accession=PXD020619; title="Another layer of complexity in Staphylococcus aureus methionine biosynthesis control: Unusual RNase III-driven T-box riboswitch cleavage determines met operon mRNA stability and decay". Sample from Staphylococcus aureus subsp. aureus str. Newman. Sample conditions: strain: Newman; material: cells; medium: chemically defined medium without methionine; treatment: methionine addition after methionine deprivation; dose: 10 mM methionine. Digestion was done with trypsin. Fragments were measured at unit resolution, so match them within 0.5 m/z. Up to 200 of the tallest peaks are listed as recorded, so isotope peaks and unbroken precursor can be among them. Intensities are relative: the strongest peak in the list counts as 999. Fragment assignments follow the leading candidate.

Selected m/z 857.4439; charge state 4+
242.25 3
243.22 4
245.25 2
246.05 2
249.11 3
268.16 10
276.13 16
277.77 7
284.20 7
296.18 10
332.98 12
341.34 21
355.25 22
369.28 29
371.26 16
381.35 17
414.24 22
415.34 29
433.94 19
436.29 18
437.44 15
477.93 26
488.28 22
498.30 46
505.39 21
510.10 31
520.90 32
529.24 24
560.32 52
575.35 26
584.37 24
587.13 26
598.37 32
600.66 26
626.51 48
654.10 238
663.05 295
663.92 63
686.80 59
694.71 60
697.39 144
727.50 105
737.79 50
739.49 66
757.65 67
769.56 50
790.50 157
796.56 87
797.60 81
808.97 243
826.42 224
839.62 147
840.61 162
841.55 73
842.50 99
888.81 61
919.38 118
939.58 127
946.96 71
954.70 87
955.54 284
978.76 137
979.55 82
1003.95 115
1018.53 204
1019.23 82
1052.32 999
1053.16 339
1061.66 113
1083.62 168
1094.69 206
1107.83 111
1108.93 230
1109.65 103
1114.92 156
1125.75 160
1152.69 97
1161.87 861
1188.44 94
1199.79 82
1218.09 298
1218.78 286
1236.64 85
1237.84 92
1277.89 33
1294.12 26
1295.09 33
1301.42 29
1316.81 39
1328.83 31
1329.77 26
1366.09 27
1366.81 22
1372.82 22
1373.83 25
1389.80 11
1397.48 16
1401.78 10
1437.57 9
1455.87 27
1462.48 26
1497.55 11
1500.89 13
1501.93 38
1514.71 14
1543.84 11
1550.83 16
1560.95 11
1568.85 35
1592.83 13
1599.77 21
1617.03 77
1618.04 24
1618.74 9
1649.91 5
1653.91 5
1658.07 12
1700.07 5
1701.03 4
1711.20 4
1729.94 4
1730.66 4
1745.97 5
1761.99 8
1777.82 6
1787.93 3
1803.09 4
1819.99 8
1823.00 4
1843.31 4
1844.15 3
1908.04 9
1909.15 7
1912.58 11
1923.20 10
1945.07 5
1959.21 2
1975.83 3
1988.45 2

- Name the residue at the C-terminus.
  Residue: lysine (K).

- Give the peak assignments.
  a3+ at 341.34 | b3+ at 369.28 | b8++ at 477.93 | b4+ at 498.30 | y5+ at 560.32 | a5+ at 598.37 | b5+ at 626.51 | b11-H2O++ at 654.10 | b11++ at 663.05 | y6+ at 697.39 | b6+ at 727.50 | y7+ at 826.42 | b7+ at 840.61 | b7+ iso1 at 841.55 | y8+ at 939.58 | b8+ at 954.70 | y17++ at 1003.95 | b26+++ at 1018.53 | y18++ at 1052.32 | b9+ at 1083.62 | y19++ at 1108.93 | b19++ at 1114.92 | b20++ at 1188.44 | y10+ at 1199.79 | y22++ at 1294.12 | b22++ at 1301.42 | y11+ at 1328.83 | y11+ iso1 at 1329.77

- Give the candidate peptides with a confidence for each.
  RVIEQTINEKLPDDFQTAEFLLEHGQLDK (prob. 0.99)

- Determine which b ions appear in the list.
  b3, b4, b5, b6, b7, b8, b9, b11, b19, b20, b22 and b26.